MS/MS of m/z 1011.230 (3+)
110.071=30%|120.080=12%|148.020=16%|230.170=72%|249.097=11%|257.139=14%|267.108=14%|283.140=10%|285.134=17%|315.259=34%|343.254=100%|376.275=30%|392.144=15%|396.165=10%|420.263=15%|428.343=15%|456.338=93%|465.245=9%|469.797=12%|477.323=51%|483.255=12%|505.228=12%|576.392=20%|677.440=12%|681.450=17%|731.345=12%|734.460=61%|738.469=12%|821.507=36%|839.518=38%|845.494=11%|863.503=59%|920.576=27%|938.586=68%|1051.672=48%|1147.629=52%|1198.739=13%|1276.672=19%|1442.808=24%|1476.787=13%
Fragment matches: 376.28 = y1 +K[TMT6plex] | 477.32 = y2 +T | 576.39 = y3 +V | 677.44 = y4 +T | 734.46 = y5 +G | 863.50 = y6 +E | 1147.63 = y8 +HF | 1276.67 = y9 +E | 1476.79 = y11 +SI | 343.25 = b1 +[TMT6plex]-L | 456.34 = b2 +L | 681.45 = b4 +PQ | 738.47 = b5 +G | 839.52 = b6 +T | 938.59 = b7 +V | 1051.67 = b8 +I | 1198.74 = b9 +F | 1442.81 = b11 +ED | 845.49 = y6-H2O | 821.51 = b6-H2O | 920.58 = b7-H2O | 315.26 = a1 | 428.34 = a2 | 249.10 = EH-H2O internal | 257.14 = HF-CO internal | 267.11 = EH internal | 283.14 = PQG internal | 285.13 = HF internal | 392.14 = FED internal | 483.26 = PQGTV internal | 505.23 = IFED internal | 110.07 = immonium H | 120.08 = immonium F | 230.17 = intact tag
Peptide call: [TMT6plex]-LLPQGTVIFEDISIEHFEGTVTK[TMT6plex]
Confidence: 99%
Lower-ranked matches: nothing close
Elemental formula: C134[13C]8H225N29[15N]2O41; Theoretical neutral mass: 3030.6683 Da; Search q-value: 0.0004; Source protein: Cold shock domain-containing protein E1 (Csde1, Q91W50); Residues: 247-269; Species: Mus musculus; Residues the ladder does not order: P3-Q4, E10-D11, S13-I14, H16-F17

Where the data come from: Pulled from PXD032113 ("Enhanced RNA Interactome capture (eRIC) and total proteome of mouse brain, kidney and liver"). The specimen is from Mus musculus. Experimental condition: strain: C57BL/6J; genotype: wild type. Protease for the digest: trypsin. Mass spectrometer used: Orbitrap Fusion Lumos.